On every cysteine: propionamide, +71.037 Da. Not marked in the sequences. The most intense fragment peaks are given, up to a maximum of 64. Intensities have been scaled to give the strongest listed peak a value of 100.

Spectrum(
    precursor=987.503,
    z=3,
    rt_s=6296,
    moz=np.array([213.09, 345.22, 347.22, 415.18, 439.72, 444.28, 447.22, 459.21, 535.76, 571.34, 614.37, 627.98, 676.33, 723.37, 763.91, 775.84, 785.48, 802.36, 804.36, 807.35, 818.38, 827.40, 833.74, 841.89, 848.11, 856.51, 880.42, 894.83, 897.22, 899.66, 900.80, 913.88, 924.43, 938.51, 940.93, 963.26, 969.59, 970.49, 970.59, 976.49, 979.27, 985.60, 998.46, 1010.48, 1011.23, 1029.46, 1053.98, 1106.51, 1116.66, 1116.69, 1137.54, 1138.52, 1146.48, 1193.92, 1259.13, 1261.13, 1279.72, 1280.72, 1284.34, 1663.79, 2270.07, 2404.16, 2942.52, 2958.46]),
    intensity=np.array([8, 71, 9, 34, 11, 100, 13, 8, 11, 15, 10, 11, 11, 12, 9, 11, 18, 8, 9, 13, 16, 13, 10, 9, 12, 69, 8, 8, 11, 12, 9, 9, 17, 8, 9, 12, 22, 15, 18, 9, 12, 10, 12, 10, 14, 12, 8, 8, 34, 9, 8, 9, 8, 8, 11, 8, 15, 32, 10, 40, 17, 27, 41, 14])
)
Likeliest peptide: TPDTPFSLFEGM[Oxidation]AGTIYFLADLLVPTK
Conf.: high, 90%
Other possibilities: none
Mods: oxidation on M12 | Matched intensity: 42% | Protein: Glutathione S-transferase LANCL1 (LANCL1, O43813) | Observed mass: 2959.487 Da | Order not fixed by the main ion series: T1-T4, P5-I16, D21-L22, P25-K27
Fragment ions: y4 at 444.28 | y3 at 345.22 | y8 at 856.51 | b16-H2O at 1663.79 | b4 at 415.18 | y10 at 1116.66 | b22 at 2404.16 | y9 at 969.59 | y7 at 785.48 | y11 at 1279.72 | LFEG internal at 447.22 | PD internal at 213.09

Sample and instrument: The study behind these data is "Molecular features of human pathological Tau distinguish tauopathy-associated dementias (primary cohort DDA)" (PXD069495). Derived from Homo sapiens. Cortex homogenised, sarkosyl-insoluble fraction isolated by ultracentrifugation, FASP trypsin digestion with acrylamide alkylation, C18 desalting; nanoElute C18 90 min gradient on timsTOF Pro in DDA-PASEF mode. Sample details: material: cerebral cortex; clinical group: Alzheimer disease; extract: sarkosyl-insoluble fraction. Enzymatic digestion was performed using trypsin. Measured on timsTOF Pro.